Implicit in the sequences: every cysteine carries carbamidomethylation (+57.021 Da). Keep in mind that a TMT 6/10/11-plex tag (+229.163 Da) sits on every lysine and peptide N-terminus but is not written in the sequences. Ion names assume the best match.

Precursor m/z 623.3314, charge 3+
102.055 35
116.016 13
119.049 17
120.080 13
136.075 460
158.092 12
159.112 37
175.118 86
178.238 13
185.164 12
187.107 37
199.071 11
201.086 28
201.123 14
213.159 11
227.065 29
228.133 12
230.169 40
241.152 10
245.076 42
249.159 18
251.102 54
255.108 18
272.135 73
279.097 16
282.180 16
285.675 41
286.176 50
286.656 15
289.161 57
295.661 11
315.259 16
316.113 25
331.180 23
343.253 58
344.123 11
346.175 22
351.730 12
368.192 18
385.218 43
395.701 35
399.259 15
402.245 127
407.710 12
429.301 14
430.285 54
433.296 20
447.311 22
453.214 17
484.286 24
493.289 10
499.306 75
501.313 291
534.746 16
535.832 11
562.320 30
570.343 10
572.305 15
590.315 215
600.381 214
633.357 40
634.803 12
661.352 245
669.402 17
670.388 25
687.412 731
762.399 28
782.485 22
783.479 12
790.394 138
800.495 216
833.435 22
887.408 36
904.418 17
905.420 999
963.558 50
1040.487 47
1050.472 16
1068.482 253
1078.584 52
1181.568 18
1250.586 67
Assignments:
102.055  imm E
136.075  imm Y
158.092  y1-NH3
159.112  internal-SV-CO
175.118  y1
185.164  internal-VL-CO
187.107  internal-SV
201.086  internal-AE
201.123  internal-LS
213.159  internal-VL
227.065  internal-ED-H2O
228.133  internal-LN
230.169  cleaved tag
245.076  internal-ED
251.102  internal-DY-CO
272.135  y2-NH3
279.097  internal-DY
286.176  internal-SVV
289.161  y2
315.259  a1
316.113  internal-AED
343.253  b1
385.218  y3-NH3
399.259  internal-LSVV
402.245  y3
430.285  b2
484.286  y4-NH3
501.313  y4
562.320  a3
572.305  b3-H2O
590.315  b3
600.381  y5
633.357  a4
661.352  b4
669.402  y6-H2O
670.388  y6-NH3
687.412  y6
762.399  a5
782.485  y7-H2O
790.394  b5
800.495  y7
887.408  b6-H2O
905.420  b6
963.558  y8
1040.487  a7
1050.472  b7-H2O
1068.482  b7
1078.584  y9
1181.568  b8
1250.586  b9-H2O
First choice: LSCAEDYLSVVLNR (confident)
PTMs: only the fixed ones
Precursor error: +0.6 ppm
Cleavages seen: 13 of 13
Protein match: Albumin (ALB, P49064)
Location: 470-483
Protein's organism: Felis catus
Observed mass: 1866.972 Da
Order not fixed by the main ion series: none

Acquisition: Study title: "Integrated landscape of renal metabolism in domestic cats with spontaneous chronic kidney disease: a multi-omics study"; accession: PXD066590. In terms of species, the sample is from Felis catus. Conditions of this sample: material: kidney cortex. Protease for the digest: trypsin. The data come from Orbitrap Fusion Lumos.